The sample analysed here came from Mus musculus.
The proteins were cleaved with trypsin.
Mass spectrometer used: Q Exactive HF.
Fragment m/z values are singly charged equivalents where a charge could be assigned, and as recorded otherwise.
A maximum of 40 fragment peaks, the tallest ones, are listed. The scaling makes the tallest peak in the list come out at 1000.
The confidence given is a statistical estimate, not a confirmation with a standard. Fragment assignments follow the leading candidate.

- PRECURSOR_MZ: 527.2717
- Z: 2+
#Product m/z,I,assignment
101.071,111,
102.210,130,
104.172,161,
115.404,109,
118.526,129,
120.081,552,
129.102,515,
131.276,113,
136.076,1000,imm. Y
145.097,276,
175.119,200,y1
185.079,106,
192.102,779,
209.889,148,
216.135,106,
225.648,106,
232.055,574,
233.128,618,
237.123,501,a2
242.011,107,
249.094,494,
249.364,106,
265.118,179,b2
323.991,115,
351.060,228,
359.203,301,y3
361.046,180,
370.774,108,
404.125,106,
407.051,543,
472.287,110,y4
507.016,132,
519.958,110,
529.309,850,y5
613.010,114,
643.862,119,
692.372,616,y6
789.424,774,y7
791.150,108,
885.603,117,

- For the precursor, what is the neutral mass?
  The calculation (m/z − 1.00728) × 2 returns 1052.529 Da.

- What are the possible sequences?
  * YTPYGIPSR, 99%

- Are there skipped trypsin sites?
  The peptide contains none.